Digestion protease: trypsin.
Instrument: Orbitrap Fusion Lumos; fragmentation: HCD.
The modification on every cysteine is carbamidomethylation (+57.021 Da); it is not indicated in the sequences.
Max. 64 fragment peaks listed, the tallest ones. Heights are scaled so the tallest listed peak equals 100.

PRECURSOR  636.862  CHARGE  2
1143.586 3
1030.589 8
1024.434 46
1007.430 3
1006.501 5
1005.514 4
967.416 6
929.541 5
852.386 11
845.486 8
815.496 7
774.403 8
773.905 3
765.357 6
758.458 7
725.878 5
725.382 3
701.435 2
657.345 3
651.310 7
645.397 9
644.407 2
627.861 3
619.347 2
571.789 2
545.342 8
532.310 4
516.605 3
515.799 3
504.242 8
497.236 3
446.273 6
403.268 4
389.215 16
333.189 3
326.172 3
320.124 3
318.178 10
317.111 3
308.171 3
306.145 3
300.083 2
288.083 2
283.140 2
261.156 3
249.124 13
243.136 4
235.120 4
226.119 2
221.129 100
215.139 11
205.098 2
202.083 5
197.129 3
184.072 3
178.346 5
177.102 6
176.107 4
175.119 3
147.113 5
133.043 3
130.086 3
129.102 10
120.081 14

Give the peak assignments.
| m/z | ion |
|---|---|
| 215.14 | a2 |
| 129.10 | y1-H2O |
| 645.40 | y6 |
| 1030.59 | y10 |
| 815.50 | y8 |
| 929.54 | y9 |
| 147.11 | y1 |
| 403.27 | y4 |
| 243.14 | b2 |
| 532.31 | y5 |
| 130.09 | y1-NH3 |
| 326.17 | b3-H2O |
| 627.86 | precursor-H2O++ |
| 515.80 | y10++ |
| 497.24 | b5-H2O |

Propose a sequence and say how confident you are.
1. ELTNGILEAGKK 99%

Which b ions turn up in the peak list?
b2.

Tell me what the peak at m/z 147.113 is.
The ion observed at m/z 147.113 is y1. It represents the last residue (K), charge 1+.